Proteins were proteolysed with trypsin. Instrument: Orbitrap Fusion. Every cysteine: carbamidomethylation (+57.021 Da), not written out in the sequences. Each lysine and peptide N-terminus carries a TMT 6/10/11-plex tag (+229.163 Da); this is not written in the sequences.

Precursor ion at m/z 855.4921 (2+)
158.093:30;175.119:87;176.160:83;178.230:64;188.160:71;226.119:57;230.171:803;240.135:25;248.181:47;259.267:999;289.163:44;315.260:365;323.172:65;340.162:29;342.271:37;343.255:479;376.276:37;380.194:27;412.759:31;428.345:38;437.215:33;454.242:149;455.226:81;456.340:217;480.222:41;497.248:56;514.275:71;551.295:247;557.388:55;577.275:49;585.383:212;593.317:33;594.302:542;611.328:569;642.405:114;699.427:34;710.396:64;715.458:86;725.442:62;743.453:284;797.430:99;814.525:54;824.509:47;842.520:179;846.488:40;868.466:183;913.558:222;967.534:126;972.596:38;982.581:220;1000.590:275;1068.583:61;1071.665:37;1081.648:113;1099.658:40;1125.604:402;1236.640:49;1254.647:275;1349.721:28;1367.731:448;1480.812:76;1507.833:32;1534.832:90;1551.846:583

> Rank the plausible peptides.
ILEGTVASVPPQGGR, 0.99

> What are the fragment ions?
175.119  y1
289.163  y3
514.275  y5
611.328  y6
710.396  y7
797.430  y8
868.466  y9
967.534  y10
1068.583  y11
1125.604  y12
1254.647  y13
1367.731  y14
343.255  b1
456.340  b2
585.383  b3
642.405  b4
743.453  b5
842.520  b6
913.558  b7
1000.590  b8
1099.658  b9
158.093  y1-NH3
497.248  y5-NH3
594.302  y6-NH3
1236.640  y13-H2O
1349.721  y14-H2O
725.442  b5-H2O
824.509  b6-H2O
982.581  b8-H2O
1081.648  b9-H2O
315.260  a1
428.345  a2
557.388  a3
715.458  a5
814.525  a6
972.596  a8
1071.665  a9
846.488  parent-H2O++
226.119  int. PQ
323.172  int. PPQ
340.162  int. PQGG
380.194  int. PPQG
437.215  int. PPQGG
230.171  whole tag

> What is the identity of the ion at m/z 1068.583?
The identity of the m/z 1068.583 peak is y11: the last 11 residues (TVASVPPQGGR), charge 1+.